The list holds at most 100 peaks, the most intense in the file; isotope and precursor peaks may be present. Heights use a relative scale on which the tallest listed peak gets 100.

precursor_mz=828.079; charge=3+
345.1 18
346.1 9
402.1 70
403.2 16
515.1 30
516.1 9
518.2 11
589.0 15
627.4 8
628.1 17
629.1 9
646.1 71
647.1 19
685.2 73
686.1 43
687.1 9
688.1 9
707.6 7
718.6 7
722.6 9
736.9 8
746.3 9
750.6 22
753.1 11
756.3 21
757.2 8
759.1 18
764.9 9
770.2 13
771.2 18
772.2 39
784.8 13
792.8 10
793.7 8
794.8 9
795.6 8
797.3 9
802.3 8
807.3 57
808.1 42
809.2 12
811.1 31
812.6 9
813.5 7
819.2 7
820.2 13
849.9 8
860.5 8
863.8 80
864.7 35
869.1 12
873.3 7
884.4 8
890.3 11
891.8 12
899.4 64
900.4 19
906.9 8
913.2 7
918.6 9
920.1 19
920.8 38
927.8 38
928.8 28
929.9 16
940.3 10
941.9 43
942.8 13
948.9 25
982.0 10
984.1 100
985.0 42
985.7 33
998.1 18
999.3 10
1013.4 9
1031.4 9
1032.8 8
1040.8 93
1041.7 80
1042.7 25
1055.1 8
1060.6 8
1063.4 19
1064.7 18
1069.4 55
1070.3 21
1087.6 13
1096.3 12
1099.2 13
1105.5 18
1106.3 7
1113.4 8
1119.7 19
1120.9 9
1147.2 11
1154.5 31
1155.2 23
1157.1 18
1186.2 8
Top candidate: FC(cam)MFNDDVQGTAGVALAGLLGAVR [strong]
Chemical formula: C108H172N30O33S2; Calculated mass: 2481.2145 Da; Explained intensity: 43%; Backbone bonds with an ion: 11 of 23; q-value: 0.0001
Interpreted peaks:
- 345.1: y3
- 402.1: y4
- 403.2: y4 iso1
- 515.1: y5
- 516.1: y5 iso1
- 628.1: y6
- 629.1: y6 iso1
- 685.2: y7
- 686.1: y7 iso1
- 756.3: y8
- 757.2: y8 iso1
- 772.2: b14++
- 807.3: b15++
- 863.8: b16++
- 891.8: y19++
- 899.4: b17++
- 913.2: b7-NH3
- 927.8: b18++
- 948.9: y20++
- 984.1: b19++
- 1040.8: b20++
- 1060.6: b21-H2O++
- 1069.4: b21++
- 1154.5: b23++

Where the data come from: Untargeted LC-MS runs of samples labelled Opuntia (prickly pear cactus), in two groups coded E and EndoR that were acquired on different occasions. The digesting enzyme was trypsin. Fragmentation method: CID. MS2 resolution: low (0.5 m/z tolerance).